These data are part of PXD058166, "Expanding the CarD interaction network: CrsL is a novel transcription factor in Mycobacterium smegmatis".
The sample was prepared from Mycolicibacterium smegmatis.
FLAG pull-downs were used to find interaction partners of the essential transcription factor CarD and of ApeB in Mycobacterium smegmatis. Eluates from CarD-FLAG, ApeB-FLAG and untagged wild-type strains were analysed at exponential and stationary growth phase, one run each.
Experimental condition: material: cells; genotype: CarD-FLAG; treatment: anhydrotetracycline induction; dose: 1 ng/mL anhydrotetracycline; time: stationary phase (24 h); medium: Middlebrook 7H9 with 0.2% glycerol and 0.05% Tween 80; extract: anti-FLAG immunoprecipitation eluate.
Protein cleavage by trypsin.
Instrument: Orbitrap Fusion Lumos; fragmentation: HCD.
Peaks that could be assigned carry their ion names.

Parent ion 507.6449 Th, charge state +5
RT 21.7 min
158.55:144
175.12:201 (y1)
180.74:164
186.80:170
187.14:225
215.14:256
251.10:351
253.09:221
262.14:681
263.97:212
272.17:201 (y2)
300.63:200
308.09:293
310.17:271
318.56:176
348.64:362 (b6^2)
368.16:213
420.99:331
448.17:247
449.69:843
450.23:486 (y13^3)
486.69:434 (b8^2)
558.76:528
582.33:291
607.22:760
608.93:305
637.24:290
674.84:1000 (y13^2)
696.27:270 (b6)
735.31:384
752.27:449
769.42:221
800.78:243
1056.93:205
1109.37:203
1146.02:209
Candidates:
1) DRHDGDFETIAGC[+57.0215]GHGAPLQKPR - 60%
Observed mass: 2533.188 Da